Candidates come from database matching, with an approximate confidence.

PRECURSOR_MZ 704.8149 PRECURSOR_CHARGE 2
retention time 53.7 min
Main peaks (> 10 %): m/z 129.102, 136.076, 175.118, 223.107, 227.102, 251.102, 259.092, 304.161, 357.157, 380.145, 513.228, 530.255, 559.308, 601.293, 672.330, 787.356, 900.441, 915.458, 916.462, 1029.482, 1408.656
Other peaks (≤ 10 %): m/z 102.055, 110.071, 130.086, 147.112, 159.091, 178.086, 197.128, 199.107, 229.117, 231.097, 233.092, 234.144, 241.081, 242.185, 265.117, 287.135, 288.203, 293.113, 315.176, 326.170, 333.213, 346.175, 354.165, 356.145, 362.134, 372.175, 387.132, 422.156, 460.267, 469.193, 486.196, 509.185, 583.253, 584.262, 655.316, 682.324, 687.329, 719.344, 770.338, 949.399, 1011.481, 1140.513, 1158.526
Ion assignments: y1 +R at 175.12; y2 +E at 304.16; y4 +PE at 530.26; y5 +A at 601.29; y6 +A at 672.33; y7 +D at 787.36; y8 +I at 900.44; y9 +E at 1029.48; y10 +E at 1158.53; b2 +SY at 251.10; b3 +E at 380.15; b4 +E at 509.19; y2-NH3 at 287.14; y4-NH3 at 513.23; y5-NH3 at 584.26; y10-H2O at 1140.51; b2-H2O at 233.09; b3-H2O at 362.13; a2 at 223.11; internal-PE-CO at 199.11; internal-PE at 227.10; internal-ID at 229.12; internal-EE-CO at 231.10; internal-EE-H2O at 241.08; internal-EE at 259.09; internal-YE-CO at 265.12; internal-YE at 293.11; internal-EEI-H2O at 354.17; internal-PEE at 356.15; internal-EEI at 372.18; internal-YEE at 422.16; imm. E at 102.06; imm. Y at 136.08
Best hit: SYEEIDAAPEER (very strong, 99%)
Monoisotopic mass: 1407.6154 Da
Precursor mass error: -0.1 ppm
Bond coverage: 9 of 11
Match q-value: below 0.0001
Protein match: Elongation factor Tu (G4V780)
Position in protein: 81-92
Taxon: Schistosoma mansoni

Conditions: The biological source of the sample is Schistosoma mansoni. Conditions of this sample: material: male head; time: adult, 45 days after mouse infection; sex: male. The peptides come from proteins digested with trypsin.